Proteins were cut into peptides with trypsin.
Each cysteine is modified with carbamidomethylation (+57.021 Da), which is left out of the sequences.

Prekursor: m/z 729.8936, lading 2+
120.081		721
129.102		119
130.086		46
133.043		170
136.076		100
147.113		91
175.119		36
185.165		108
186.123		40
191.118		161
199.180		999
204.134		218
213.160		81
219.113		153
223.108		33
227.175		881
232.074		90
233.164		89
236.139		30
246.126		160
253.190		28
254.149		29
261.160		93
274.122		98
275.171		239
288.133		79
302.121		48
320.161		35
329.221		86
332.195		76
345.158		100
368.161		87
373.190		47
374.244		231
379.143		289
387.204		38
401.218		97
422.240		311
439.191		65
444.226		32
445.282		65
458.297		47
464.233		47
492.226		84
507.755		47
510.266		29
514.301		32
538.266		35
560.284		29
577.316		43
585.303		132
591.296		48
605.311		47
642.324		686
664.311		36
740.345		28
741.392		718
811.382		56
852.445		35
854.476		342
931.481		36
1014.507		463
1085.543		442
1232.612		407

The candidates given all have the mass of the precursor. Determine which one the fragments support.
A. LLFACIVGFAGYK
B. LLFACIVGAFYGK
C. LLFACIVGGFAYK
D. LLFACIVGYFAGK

Which one? D, LLFACIVGYFAGK. Match counts for b and y ions: 13 for A, 14 for B, 13 for C and 16 for D.

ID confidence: very high
Explained peaks: 147.113 -> y1; 204.134 -> y2; 275.171 -> y3; 422.240 -> y4; 585.303 -> y5; 642.324 -> y6; 741.392 -> y7; 854.476 -> y8; 1014.507 -> y9; 507.755 -> y9(2+); 1085.543 -> y10; 1232.612 -> y11; 227.175 -> b2; 374.244 -> b3; 445.282 -> b4; 605.311 -> b5; 129.102 -> y1-18; 130.086 -> y1-17; 186.123 -> y2-18; 199.180 -> a2; 577.316 -> a5; 185.165 -> int. IV-28; 191.118 -> int. FA-28; 213.160 -> int. IV; 219.113 -> int. FA; 232.074 -> int. AC; 233.164 -> int. LF-28; 246.126 -> int. CI-28; 261.160 -> int. LF; 274.122 -> int. CI; 320.161 -> int. VGY; 332.195 -> int. LFA; 345.158 -> int. ACI; 368.161 -> int. GYF; 373.190 -> int. CIV; 379.143 -> int. FAC; 444.226 -> int. ACIV; 492.226 -> int. LFAC; 120.081 -> Imm-F; 133.043 -> Imm-C(cam); 136.076 -> Imm-Y